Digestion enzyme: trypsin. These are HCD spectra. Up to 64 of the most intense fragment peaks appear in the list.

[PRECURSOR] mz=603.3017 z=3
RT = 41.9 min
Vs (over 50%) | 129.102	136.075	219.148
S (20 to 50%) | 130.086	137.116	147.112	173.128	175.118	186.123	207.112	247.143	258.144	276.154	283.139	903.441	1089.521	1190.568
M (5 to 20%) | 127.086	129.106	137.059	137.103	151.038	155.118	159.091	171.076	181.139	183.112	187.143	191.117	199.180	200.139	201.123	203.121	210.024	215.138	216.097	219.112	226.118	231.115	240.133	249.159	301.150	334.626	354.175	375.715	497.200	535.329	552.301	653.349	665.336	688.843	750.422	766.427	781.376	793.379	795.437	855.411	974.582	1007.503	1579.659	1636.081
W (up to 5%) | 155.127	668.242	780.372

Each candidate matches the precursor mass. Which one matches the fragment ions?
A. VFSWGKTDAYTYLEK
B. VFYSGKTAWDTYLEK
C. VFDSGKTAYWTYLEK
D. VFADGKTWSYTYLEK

Option D: VFADGKTWSYTYLEK.

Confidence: 99%
Fragment annotation:
* 129.102 = y1-H2O
* 219.148 = a2
* 136.075 = immonium Y
* 1190.568 = y9
* 186.123 = int. GK
* 247.143 = b2
* 903.441 = y7
* 147.112 = y1
* 1089.521 = y8
* 258.144 = y2-H2O
* 276.154 = y2
* 130.086 = y1-NH3
* 781.376 = y13++
* 191.117 = int. FA-CO
* 159.091 = immonium W
* 219.112 = int. FA
* 552.301 = y4
* 301.150 = b6-NH3++
* 653.349 = y5